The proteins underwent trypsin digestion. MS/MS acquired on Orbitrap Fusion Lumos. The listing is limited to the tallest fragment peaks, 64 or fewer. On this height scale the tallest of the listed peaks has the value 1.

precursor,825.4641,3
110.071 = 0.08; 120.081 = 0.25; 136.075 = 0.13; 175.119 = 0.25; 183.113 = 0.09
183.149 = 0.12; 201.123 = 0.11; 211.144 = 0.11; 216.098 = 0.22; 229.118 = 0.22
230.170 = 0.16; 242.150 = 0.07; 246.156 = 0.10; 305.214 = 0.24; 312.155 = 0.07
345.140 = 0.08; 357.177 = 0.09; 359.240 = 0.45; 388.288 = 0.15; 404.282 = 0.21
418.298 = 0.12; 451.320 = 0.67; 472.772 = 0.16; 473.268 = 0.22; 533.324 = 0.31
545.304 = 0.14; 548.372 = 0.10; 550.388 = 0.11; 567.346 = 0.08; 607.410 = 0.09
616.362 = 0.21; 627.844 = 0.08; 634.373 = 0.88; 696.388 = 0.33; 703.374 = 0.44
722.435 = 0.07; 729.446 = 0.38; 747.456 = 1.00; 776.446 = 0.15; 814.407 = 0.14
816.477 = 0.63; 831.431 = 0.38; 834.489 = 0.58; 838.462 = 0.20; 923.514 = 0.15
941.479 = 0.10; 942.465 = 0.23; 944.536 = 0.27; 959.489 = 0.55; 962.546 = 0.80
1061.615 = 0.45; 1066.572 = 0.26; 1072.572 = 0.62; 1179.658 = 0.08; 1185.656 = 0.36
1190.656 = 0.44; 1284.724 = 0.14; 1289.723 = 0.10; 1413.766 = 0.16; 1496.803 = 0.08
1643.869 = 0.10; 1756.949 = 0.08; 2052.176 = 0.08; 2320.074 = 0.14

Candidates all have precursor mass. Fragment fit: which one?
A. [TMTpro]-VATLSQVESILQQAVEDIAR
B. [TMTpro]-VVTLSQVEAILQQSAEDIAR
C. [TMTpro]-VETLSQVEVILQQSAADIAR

C ([TMTpro]-VETLSQVEVILQQSAADIAR). Number of matched b and y ions: 4 for A, 4 for B and 20 for C.

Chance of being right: 99%
Annotation:
* 175.119 = y1
* 183.113 = int. LS-H2O
* 201.123 = int. LS
* 216.098 = int. SQ
* 229.118 = int. VE
* 242.150 = int. LQ
* 246.156 = y2
* 305.214 = whole tag
* 345.140 = int. SAAD
* 357.177 = int. QVE
* 359.240 = y3
* 404.282 = b1
* 533.324 = b2
* 545.304 = y5
* 616.362 = b3-H2O
* 634.373 = b3
* 703.374 = y7
* 729.446 = b4-H2O
* 747.456 = b4
* 814.407 = y8-NH3
* 816.477 = b5-H2O
* 831.431 = y8
* 834.489 = b5
* 941.479 = y9-H2O
* 942.465 = y9-NH3
* 944.536 = b6-H2O
* 959.489 = y9
* 962.546 = b6
* 1061.615 = b7
* 1072.572 = y10
* 1185.656 = y11
* 1190.656 = b8
* 1284.724 = y12
* 1289.723 = b9
* 1413.766 = y13